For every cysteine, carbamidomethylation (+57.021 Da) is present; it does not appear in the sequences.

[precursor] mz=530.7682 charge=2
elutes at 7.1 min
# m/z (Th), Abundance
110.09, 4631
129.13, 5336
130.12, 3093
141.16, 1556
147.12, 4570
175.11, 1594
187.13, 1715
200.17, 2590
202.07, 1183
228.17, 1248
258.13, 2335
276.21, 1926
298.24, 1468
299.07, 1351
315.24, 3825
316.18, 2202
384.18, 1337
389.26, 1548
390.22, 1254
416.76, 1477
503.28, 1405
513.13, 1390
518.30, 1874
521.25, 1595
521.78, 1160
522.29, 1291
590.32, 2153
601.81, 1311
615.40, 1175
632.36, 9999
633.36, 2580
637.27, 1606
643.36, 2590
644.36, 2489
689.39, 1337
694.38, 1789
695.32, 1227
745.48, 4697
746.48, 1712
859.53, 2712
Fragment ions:
y1 +K	147.12
y2 +E	276.21
y3 +I	389.26
y4 +E	518.30
y5 +N	632.36
y6 +I	745.48
y7 +N	859.53
b3 +GGS	202.07
b4 +N	316.18
y1-H2O	129.13
b4-H2O	298.24
prec-H2O++	521.78
y5 13C	633.36
y6 13C	746.48
First choice: GGSNINEIEK, probability 99%
Modified residues: none
Chemical formula: C43H73N13O18
Explained intensity: 47%
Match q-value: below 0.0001
Protein match: PilT protein domain protein (Nmar_1054, A9A4H2)
Residues: 500-509
Protein's organism: Nitrosopumilus maritimus
Neutral mass: 1059.522 Da
Residues the ladder does not order: G1-S3

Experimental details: Species of origin: Nitrosopumilus maritimus SCM1. Recorded for this sample: strain: SCM1; material: whole cells; medium: trace metal clean medium with 1 mM ammonia. Digestion was done with trypsin. These spectra were measured on Orbitrap Fusion. Fragment tolerance: 0.5 m/z.